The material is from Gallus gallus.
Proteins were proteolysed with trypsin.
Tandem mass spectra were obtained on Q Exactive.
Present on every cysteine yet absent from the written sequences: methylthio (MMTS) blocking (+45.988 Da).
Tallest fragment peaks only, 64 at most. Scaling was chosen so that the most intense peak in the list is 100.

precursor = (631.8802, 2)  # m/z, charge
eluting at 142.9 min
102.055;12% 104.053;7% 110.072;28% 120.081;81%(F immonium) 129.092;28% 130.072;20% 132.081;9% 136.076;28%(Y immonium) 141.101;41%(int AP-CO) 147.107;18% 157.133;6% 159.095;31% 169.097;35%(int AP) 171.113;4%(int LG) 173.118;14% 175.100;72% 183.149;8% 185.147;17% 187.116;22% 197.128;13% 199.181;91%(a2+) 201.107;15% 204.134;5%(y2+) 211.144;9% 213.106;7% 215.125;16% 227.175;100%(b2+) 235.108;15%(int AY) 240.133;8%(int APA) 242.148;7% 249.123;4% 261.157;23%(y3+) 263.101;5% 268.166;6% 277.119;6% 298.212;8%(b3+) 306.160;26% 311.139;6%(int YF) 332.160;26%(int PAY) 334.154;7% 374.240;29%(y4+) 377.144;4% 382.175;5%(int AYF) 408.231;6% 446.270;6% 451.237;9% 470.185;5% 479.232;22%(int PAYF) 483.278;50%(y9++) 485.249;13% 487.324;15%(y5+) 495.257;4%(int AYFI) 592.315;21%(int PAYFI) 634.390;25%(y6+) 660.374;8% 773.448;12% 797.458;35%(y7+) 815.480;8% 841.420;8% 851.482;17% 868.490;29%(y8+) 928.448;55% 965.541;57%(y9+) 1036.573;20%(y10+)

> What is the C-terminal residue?
Lysine (K).

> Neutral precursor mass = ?
1261.746 Da, i.e. (m/z − 1.00728) × 2.

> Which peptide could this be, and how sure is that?
LLAPAYFILGGK - almost certain

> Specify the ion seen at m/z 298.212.
m/z 298.212 is b3+: the first 3 residues (LLA), charge 1+.

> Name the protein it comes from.
Acid ceramidase (ASAH1, R4GH41), residues 275 to 286; it is shared, with other genes numbering 1.

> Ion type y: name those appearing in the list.
y2, y3, y4, y5, y6, y7, y8, y9 and y10.